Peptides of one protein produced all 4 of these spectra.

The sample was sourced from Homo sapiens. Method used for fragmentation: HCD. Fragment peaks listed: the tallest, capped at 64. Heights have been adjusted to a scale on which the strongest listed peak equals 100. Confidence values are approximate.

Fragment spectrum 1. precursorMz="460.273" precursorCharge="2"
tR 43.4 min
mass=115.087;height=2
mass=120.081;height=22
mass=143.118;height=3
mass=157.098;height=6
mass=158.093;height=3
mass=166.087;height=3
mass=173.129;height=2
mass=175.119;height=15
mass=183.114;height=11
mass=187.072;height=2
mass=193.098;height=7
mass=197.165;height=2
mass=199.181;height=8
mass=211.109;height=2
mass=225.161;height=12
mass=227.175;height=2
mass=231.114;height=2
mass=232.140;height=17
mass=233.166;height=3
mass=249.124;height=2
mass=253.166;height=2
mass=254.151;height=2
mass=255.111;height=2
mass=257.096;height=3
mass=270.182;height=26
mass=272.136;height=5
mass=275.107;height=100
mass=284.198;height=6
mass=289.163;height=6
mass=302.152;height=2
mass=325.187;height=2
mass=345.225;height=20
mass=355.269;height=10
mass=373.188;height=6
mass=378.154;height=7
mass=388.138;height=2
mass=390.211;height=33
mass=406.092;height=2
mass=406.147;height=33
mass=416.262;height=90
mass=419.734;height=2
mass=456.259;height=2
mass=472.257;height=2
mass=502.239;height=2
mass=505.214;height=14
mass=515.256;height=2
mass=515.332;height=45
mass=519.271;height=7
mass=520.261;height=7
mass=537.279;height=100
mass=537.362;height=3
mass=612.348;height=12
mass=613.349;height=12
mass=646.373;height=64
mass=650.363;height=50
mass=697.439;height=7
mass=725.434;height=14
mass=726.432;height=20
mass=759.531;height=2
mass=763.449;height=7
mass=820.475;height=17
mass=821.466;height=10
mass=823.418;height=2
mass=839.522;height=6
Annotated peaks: F immonium 120.081 | b2 157.098 | y1-NH3 158.093 | y1 175.119 | b3 270.182 | y2-NH3 272.136 | int(GLL) 284.198 | y2 289.163 | y3-NH3 373.188 | y3 390.211 | y4-H2O 519.271 | y4 537.279 | y5 650.363 | y6 763.449 | y7 820.475
Top hit: VGLLFTNR (prob. 0.99)

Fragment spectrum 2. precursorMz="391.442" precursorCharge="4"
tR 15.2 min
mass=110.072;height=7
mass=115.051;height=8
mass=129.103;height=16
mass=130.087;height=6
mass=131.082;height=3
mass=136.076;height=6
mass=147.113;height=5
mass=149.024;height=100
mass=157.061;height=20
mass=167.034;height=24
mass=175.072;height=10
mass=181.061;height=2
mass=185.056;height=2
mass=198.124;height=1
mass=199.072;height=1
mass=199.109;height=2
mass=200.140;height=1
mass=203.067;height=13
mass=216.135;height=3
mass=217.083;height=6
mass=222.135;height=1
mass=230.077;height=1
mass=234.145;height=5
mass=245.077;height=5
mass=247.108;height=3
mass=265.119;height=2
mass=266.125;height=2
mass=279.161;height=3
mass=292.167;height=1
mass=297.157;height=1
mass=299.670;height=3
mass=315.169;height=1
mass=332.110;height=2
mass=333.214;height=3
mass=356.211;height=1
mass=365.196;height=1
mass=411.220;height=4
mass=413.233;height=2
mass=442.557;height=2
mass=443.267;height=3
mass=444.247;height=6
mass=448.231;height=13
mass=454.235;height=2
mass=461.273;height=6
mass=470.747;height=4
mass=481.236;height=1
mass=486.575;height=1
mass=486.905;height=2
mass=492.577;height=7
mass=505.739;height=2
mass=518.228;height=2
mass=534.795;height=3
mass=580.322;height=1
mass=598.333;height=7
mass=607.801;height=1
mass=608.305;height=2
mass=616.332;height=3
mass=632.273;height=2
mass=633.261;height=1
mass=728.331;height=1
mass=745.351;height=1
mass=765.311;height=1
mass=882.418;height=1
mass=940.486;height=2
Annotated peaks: H immonium 110.072 | y1-H2O 129.103 | y1-NH3 130.087 | Y immonium 136.076 | y1 147.113 | a2 175.072 | b2-H2O 185.056 | b2 203.067 | y2-H2O 216.135 | y4-H2O++ 222.135 | y2 234.145 | int(QVS-H2O) 297.157 | y5++ 299.670 | int(QVS) 315.169 | b3 332.110 | y3 333.214 | y6++ 356.211 | int(NLH) 365.196 | y10+++ 411.220 | y7++ 413.233 | y4-H2O 443.267 | y4-NH3 444.247 | y11+++ 454.235 | y4 461.273 | y8++ 470.747 | y12+++ 492.577 | y9++ 534.795 | y5-H2O 580.322 | y5 598.333 | y10++ 616.332 | y8 940.486
Top hit: SDEYKDNLHQVSK (prob. 0.99)

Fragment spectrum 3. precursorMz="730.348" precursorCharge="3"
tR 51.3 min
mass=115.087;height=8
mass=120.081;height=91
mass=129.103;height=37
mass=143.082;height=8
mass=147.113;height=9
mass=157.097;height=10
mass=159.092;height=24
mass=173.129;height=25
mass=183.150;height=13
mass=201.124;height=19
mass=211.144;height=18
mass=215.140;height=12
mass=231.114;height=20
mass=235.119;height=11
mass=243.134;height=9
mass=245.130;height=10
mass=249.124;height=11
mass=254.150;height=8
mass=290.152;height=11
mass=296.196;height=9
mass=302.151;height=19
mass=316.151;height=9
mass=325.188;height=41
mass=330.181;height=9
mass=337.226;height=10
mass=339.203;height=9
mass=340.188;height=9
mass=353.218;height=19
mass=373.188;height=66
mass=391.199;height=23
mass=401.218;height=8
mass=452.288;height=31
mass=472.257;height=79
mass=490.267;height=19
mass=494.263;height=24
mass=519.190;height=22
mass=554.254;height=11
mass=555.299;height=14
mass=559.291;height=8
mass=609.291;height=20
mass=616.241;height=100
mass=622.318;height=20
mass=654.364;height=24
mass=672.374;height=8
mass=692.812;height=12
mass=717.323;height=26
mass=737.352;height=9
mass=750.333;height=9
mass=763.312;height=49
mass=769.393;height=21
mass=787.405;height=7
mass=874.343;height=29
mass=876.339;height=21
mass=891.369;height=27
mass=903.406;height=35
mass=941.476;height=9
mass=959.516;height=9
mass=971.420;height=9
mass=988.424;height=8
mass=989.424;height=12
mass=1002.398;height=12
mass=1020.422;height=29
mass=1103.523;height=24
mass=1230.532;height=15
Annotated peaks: a2 115.087 | F immonium 120.081 | b2 143.082 | int(TV-CO) 173.129 | int(PL-CO) 183.150 | int(TV) 201.124 | int(PL) 211.144 | int(LE-CO) 215.140 | int(FT-H2O) 231.114 | int(PH) 235.119 | int(LE) 243.134 | int(FP) 245.130 | int(FT) 249.124 | b3 290.152 | int(SLD) 316.151 | int(PLE) 340.188 | b4-H2O 373.188 | b4 391.199 | b5-H2O 472.257 | b5 490.267 | int(PGPLE) 494.263 | y4 519.190 | b6-H2O 559.291 | y5 616.241 | int(PGPLEQ) 622.318 | b7-H2O 672.374 | y12++ 692.812 | y13++ 750.333 | y6 763.312 | b8-H2O 787.405 | y7-NH3 874.343 | y7 891.369 | b10-H2O 941.476 | y8-H2O 1002.398 | y8 1020.422
Top hit: AAFTVSLDPGPLEQFPHSM[+15.9949]E (prob. 0.99)

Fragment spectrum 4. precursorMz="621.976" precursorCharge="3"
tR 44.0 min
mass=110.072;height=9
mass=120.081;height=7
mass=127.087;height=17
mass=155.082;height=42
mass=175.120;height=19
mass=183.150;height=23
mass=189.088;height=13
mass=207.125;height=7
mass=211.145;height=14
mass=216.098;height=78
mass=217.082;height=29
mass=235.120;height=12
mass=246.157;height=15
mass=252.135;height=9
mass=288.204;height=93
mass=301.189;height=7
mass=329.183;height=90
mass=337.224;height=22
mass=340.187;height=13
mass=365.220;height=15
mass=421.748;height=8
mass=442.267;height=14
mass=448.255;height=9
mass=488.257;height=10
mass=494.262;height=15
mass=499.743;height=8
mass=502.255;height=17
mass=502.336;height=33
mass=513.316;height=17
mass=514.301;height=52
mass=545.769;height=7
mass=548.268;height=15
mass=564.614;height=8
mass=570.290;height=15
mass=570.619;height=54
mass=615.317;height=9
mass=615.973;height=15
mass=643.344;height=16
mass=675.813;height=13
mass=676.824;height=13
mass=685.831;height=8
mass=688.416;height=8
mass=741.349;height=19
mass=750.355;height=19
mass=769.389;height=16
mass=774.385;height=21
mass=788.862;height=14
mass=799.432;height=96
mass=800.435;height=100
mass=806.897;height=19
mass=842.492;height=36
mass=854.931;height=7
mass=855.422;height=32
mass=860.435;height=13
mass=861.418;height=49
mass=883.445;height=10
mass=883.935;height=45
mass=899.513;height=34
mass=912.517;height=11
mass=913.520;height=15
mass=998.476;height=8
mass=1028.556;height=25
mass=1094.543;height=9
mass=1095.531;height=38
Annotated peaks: H immonium 110.072 | F immonium 120.081 | a2 127.087 | b2 155.082 | y1 175.120 | int(PL-CO) 183.150 | int(PH-CO) 207.125 | int(PL) 211.145 | int(PH) 235.120 | b3 252.135 | y2 288.204 | a4 337.224 | int(PLE) 340.187 | b4 365.220 | b5 494.262 | y8++ 499.743 | b9++ 502.255 | y4 514.301 | b10++ 545.769 | y9++ 548.268 | y14+++ 570.619 | int(PLEQF) 615.317 | precursor-H2O+++ 615.973 | y5 643.344 | b12++ 675.813 | y11-H2O++ 676.824 | y11++ 685.831 | y12-H2O++ 741.349 | y12++ 750.355 | b7 769.389 | y6 774.385 | b14++ 788.862 | y13++ 806.897 | y14++ 855.422 | y7 861.418 | y15++ 883.935 | y8 998.476 | y9 1095.531
Top hit: PGPLEQFPHSMEPQ[+0.9840]LR (prob. 0.99)

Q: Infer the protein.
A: mRNA turnover protein 4 homolog (MRTO4, Q9UKD2).

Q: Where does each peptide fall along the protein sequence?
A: SDEYKDNLHQVSK (82-94), VGLLFTNR (100-107), AAFTVSLDPGPLEQFPHSME (131-150), PGPLEQFPHSMEPQLR (139-154).

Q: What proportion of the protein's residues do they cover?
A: Of the 239 residues in the protein, the peptides cover 45, or 19%.